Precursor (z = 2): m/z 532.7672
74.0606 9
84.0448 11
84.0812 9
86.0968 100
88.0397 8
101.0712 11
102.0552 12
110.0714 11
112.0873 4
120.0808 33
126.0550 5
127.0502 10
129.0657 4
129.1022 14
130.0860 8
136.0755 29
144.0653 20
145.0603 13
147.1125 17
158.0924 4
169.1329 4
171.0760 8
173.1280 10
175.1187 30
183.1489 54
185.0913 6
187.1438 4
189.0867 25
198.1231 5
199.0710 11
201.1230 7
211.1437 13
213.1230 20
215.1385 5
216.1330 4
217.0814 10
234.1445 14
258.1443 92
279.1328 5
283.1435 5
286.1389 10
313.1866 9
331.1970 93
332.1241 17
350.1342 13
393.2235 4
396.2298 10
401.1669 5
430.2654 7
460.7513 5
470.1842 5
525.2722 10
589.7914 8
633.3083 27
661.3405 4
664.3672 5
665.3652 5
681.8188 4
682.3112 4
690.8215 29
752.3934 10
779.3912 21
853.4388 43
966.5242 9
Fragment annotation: imm(K-NH3) 84.0812, imm(L/I) 86.0968, imm(D) 88.0397, imm(F) 120.0808, y1-H2O 129.1022, y1-NH3 130.0860, a1 145.0603, y1 147.1125, internal-PS 185.0913, y2-H2O 216.1330, y2 234.1445, a2 258.1443, b2 286.1389, y3-H2O 313.1866, y3 331.1970, internal-DSF-H2O 332.1241, internal-DSF 350.1342, b3 401.1669, y4 430.2654, b4-H2O 470.1842, y6 664.3672, y7 779.3912
Candidates:
  [Carbamidomethyl]-DIDSFVPSK (confidence 65%)
Precursor neutral mass: 1063.520 Da

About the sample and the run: Sample organism: Mus musculus. Recorded for this sample: genotype: wild type. Proteins were subjected to digestion with trypsin. Instrument = Q Exactive Plus; fragmentation = HCD.